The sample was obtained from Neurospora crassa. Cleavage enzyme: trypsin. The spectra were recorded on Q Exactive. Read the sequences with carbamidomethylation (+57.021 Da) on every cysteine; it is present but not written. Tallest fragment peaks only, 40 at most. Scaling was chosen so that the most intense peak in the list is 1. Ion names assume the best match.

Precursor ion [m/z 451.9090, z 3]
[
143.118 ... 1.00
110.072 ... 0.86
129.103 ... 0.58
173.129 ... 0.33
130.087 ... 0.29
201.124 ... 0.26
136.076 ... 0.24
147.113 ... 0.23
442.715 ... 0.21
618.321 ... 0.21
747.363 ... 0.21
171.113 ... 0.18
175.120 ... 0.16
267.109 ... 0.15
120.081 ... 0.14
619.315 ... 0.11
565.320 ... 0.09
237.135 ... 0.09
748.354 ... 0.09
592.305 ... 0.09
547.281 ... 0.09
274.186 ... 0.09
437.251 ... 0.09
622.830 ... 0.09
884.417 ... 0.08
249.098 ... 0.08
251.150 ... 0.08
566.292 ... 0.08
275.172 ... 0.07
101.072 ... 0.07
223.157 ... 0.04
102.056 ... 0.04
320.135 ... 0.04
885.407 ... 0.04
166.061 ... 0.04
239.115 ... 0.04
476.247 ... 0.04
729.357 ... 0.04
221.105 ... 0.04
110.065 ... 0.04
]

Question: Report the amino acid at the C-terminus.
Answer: K, lysine.

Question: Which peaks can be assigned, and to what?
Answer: 147.113 [y1] | 275.172 [y3] | 476.247 [y5] | 547.281 [y6] | 618.321 [y7] | 747.363 [y8] | 884.417 [y9] | 442.715 [y9²⁺] | 592.305 [y12²⁺] | 171.113 [b2] | 129.103 [y1-H2O] | 130.087 [y1-NH3] | 201.124 [y2-NH3] | 729.357 [y8-H2O] | 143.118 [a2] | 237.135 [internal-VH] | 239.115 [internal-HE-CO] | 249.098 [internal-HE-H2O] | 267.109 [internal-HE] | 437.251 [internal-SLVH] | 102.056 [E immonium] | 110.072 [H immonium]

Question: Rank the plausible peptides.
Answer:
1) AVSLVHEAASNGAK - 0.99

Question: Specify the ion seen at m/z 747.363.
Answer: The ion y8 accounts for m/z 747.363: the last 8 residues (EAASNGAK), charge 1+.

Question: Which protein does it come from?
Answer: Arylacetonitrilase (B23G1.100, V5IPE4), residues 26 to 39.

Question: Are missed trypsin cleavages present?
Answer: Zero.

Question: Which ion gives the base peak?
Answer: The m/z 143.118 peak is a2, meaning the first 2 residues (AV), charge 1+, minus CO.